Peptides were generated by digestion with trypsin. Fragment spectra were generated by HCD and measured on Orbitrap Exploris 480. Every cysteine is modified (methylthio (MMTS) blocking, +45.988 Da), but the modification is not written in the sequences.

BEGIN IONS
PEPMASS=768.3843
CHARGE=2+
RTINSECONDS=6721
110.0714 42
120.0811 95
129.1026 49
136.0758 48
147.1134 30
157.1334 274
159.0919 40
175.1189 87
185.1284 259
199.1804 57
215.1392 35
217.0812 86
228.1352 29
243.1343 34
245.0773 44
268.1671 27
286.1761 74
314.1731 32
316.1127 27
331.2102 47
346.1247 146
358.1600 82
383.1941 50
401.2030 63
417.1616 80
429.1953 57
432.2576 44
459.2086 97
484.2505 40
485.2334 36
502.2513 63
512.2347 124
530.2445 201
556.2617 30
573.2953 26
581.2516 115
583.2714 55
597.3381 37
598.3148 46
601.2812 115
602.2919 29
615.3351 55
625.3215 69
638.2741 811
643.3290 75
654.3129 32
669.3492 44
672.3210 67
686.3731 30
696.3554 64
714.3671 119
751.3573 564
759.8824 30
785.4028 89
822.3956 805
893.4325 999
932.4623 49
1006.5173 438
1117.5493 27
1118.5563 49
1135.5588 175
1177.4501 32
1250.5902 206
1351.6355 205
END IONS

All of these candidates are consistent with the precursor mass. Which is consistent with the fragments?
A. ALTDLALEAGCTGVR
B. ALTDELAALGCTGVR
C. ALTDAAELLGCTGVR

Pick B, ALTDELAALGCTGVR.

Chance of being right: 99%
Assigned peaks:
| m/z | ion |
|---|---|
| 157.1334 | a2 |
| 175.1189 | y1 |
| 185.1284 | b2 |
| 215.1392 | internal LT |
| 217.0812 | internal TD |
| 243.1343 | internal EL |
| 245.0773 | internal DE |
| 268.1671 | b3-H2O |
| 286.1761 | b3 |
| 314.1731 | internal ELA |
| 331.2102 | y3 |
| 346.1247 | internal TDE |
| 358.1600 | internal DEL |
| 383.1941 | b4-H2O |
| 401.2030 | b4 |
| 429.1953 | internal DELA |
| 432.2576 | y4 |
| 459.2086 | internal LTDE |
| 502.2513 | a5 |
| 512.2347 | b5-H2O |
| 530.2445 | b5 |
| 581.2516 | y5 |
| 615.3351 | a6 |
| 625.3215 | b6-H2O |
| 638.2741 | y6 |
| 643.3290 | b6 |
| 686.3731 | a7 |
| 696.3554 | b7-H2O |
| 714.3671 | b7 |
| 751.3573 | y7 |
| 785.4028 | b8 |
| 822.3956 | y8 |
| 893.4325 | y9 |
| 1006.5173 | y10 |
| 1117.5493 | y11-H2O |
| 1135.5588 | y11 |
| 1250.5902 | y12 |
| 1351.6355 | y13 |